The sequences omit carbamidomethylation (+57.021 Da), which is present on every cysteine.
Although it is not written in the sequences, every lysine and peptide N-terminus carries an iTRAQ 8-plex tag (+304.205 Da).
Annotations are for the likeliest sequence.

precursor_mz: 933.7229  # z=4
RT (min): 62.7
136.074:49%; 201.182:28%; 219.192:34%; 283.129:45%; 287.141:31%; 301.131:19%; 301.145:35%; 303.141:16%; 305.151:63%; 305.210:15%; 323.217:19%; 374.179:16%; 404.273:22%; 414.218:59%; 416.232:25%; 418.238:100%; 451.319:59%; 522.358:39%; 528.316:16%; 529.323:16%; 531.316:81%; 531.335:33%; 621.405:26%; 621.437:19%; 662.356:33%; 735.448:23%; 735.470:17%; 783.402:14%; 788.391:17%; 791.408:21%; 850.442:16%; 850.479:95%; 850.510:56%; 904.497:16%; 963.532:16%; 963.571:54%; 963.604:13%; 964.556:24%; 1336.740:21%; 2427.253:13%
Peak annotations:
  451.319 y1
  783.402 b4
  136.074 imm Y
  305.210 whole tag
Assignment: MAFEYMETDTELGNLFGQAMAQAGSLGLK (0.60); or WVLRDDGTHELQSECGHHGHILALYVQTR (0.15)
Observed mass: 3730.862 Da

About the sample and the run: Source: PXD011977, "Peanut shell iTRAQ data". Organism: Arachis hypogaea. Sample details: run type: fraction series; material: shell; extract: high-pH reversed-phase peptide fraction; itraq channels: mixed treatment conditions. Proteins were proteolysed with trypsin. Acquired on TripleTOF 5600.